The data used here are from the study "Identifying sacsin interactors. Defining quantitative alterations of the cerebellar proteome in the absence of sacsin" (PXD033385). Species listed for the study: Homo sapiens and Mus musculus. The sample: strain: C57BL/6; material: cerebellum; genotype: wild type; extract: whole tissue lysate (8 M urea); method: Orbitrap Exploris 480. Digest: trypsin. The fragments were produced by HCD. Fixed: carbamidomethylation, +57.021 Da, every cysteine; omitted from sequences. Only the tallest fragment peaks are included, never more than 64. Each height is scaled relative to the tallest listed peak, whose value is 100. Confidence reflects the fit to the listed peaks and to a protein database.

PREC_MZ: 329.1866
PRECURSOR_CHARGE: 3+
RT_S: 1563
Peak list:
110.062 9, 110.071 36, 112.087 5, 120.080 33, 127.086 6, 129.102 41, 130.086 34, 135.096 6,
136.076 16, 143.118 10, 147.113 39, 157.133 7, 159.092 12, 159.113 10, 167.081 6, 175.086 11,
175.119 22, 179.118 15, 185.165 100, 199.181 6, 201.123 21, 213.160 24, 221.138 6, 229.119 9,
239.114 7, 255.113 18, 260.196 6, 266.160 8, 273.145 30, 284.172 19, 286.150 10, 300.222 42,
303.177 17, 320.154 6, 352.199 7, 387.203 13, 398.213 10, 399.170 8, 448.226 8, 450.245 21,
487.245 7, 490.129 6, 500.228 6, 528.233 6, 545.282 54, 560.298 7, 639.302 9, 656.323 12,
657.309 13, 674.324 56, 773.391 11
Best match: VLVEFNHK
Match confidence: almost certain, 99%
Elemental formula: C46H72N12O12 | Monoisotopic mass: 984.5393 Da | Intensity explained: 60% | Bond coverage: 6 of 7 | From protein: COMM domain-containing protein 10 (Commd10, Q8JZY2) | Position in protein: 175-182 | Observed mass: 984.538 Da
Fragment matches: 110.071 [H immonium]; 120.080 [F immonium]; 129.102 [y1-H2O]; 130.086 [y1-NH3]; 147.113 [y1]; 185.165 [a2]; 201.123 [internal VE-CO]; 213.160 [b2]; 229.119 [internal VE]; 266.160 [y2-H2O]; 273.145 [y4^2]; 284.172 [y2]; 387.203 [y6^2]; 398.213 [y3]; 545.282 [y4]; 674.324 [y5]; 773.391 [y6]